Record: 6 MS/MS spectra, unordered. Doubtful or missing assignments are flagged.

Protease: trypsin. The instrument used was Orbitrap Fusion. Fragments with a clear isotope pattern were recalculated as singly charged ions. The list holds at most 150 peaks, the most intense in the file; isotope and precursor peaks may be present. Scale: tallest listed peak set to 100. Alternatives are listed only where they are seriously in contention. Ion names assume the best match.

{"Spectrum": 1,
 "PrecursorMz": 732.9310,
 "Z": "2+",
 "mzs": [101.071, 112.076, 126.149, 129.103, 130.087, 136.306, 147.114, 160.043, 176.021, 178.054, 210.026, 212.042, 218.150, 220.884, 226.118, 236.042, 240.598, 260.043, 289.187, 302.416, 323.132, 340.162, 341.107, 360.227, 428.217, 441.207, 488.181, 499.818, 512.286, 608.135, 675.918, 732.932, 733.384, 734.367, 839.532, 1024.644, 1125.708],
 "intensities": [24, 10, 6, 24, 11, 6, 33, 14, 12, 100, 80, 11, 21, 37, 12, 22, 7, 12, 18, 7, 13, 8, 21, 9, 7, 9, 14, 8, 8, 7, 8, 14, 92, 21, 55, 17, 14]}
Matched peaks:
101.071: immonium Q
129.103: y1-H2O
130.087: y1-NH3
147.114: y1
218.150: y2
289.187: y3
323.132: b3-NH3
340.162: b3
360.227: y4
441.207: b4
512.286: int. PQTGK
675.918: y13²⁺
732.932: precursor²⁺
839.532: y8
1024.644: y10
1125.708: y11
Candidates:
1) NPQTGKPIK[+27.9949]IAAAK | 0.85

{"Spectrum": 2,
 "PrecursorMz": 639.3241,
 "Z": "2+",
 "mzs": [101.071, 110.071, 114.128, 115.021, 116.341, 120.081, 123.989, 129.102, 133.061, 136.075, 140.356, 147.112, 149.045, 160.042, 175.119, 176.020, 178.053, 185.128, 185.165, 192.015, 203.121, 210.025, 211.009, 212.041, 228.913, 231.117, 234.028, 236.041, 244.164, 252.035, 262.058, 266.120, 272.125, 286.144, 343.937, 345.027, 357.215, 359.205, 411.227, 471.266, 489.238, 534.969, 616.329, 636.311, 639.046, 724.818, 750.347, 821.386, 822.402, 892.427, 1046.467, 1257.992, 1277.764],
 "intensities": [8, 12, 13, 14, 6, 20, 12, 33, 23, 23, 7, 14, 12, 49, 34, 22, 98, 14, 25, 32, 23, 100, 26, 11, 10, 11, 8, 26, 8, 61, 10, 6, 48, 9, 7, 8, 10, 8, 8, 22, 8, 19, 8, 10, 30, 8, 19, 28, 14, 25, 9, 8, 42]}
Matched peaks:
101.071: immonium Q
120.081: immonium F
129.102: a2
175.119: y1
272.125: b3
489.238: y4
636.311: y5
750.347: y6
821.386: y7
892.427: y8
Candidates:
1) VGDLAANFGEQR with an M+1 precursor | 0.90

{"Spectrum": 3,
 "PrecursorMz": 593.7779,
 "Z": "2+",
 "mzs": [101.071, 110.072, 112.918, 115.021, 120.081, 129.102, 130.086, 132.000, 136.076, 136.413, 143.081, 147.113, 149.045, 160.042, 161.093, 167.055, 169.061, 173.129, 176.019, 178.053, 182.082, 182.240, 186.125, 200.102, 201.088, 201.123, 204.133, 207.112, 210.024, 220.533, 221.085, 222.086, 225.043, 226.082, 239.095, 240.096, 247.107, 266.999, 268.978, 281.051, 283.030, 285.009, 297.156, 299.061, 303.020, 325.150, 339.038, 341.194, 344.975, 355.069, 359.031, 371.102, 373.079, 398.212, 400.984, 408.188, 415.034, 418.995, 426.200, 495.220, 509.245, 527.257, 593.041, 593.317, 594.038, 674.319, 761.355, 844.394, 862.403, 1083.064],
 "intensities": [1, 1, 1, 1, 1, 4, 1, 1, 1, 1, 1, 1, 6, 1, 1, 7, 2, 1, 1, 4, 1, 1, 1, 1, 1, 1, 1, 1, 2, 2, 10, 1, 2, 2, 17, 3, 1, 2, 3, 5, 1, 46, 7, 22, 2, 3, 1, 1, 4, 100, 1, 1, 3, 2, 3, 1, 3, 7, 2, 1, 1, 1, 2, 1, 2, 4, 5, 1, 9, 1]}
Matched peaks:
110.072: immonium H
120.081: immonium F
129.102: y1-H2O
130.086: y1-NH3
147.113: y1
169.061: b2
186.125: y2-H2O
204.133: y2
226.082: b3
297.156: a4
325.150: b4
341.194: y3
398.212: y4
408.188: b5-H2O
426.200: b5
495.220: b6-H2O
509.245: y5-H2O
527.257: y5
674.319: y6
761.355: y7
844.394: y8-H2O
862.403: y8
Candidates:
1) AN[-17.0265]GVTSFEGHGK | 0.40

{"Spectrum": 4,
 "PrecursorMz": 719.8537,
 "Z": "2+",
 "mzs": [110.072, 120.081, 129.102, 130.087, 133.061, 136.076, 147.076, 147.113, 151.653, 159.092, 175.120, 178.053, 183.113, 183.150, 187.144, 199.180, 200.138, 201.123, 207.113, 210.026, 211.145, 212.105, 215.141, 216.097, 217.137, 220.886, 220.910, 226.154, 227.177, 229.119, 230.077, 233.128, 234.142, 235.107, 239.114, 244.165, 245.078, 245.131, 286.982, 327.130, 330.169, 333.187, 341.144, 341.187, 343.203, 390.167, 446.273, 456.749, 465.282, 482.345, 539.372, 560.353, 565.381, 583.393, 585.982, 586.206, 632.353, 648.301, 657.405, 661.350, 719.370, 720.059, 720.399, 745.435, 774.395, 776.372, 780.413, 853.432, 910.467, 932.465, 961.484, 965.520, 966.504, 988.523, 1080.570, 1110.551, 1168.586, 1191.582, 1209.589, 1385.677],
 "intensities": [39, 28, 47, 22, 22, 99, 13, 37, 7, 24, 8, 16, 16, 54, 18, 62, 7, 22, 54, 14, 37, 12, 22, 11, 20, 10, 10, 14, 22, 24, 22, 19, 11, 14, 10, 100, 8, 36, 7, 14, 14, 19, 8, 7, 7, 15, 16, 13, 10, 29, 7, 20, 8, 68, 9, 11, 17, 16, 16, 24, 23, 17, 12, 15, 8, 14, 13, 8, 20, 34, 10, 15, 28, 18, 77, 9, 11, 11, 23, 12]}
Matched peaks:
136.076: immonium Y
159.092: immonium W
175.120: y1
201.123: a2
229.119: b2
330.169: a3
333.187: y3
446.273: y4
632.353: y5
745.435: y6
965.520: y8
1191.582: y10-H2O
1209.589: y10
Candidates:
1) IDEDGYIWLTGR with an M+1 precursor | 0.90

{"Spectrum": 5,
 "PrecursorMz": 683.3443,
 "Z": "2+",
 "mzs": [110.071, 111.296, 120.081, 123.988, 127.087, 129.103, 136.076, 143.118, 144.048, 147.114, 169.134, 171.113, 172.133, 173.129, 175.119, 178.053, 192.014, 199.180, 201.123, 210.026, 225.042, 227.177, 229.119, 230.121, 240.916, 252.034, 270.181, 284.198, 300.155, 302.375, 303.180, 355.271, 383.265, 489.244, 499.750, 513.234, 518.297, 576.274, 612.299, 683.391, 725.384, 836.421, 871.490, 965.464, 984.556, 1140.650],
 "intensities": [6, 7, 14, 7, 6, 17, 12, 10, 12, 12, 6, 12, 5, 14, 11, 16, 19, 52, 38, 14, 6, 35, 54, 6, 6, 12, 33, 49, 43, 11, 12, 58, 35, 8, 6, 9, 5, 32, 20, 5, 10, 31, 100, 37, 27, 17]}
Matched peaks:
120.081: immonium F
175.119: y1
201.123: a2
229.119: b2
230.121: b2 13C
284.198: int. LAV
300.155: b3
303.180: y2
489.244: y4
576.274: y5
836.421: y7
965.464: y8
Candidates:
1) DLAVEFLSGEQR with an M+2 precursor | 0.90

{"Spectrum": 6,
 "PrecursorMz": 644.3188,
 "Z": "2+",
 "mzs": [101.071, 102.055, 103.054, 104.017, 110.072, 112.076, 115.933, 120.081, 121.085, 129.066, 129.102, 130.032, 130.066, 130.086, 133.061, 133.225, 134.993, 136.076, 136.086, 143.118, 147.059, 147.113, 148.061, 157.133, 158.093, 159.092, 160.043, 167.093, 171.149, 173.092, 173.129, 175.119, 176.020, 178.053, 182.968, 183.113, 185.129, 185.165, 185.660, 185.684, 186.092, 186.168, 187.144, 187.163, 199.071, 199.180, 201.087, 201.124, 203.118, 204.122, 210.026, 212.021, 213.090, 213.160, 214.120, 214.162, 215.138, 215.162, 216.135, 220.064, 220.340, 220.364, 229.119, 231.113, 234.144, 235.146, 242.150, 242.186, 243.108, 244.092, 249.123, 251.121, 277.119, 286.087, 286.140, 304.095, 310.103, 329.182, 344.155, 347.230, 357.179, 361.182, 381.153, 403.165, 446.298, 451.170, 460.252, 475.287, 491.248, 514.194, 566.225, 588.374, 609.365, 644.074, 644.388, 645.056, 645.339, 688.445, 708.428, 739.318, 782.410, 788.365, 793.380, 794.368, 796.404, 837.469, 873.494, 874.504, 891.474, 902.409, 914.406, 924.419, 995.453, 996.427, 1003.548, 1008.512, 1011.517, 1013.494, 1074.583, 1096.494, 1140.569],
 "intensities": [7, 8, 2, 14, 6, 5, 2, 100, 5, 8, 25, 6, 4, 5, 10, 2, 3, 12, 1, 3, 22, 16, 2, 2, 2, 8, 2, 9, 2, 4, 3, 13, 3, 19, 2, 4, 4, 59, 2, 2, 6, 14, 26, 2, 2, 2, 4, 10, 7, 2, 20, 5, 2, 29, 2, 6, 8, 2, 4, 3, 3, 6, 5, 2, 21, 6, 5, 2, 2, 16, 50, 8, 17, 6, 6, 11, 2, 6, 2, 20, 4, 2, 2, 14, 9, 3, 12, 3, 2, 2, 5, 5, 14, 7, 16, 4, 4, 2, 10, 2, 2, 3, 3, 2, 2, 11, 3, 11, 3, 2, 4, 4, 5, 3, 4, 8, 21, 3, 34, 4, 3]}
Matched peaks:
102.055: immonium E
120.081: immonium F
121.085: immonium F 13C
129.102: y1-H2O
130.086: y1-NH3
136.076: immonium Y
147.113: y1
216.135: y2-H2O
234.144: y2
235.146: y2 13C
249.123: a2
277.119: b2
347.230: y3
403.165: int. C[+71.0371]EV
446.298: y4
451.170: b3
491.248: int. EVYV
566.225: int. C[+71.0371]EVY
609.365: y5
708.428: y6
837.469: y7
1011.517: y8
1140.569: y9
Candidates:
1) FEC[+71.0371]EVYVLSK | 0.90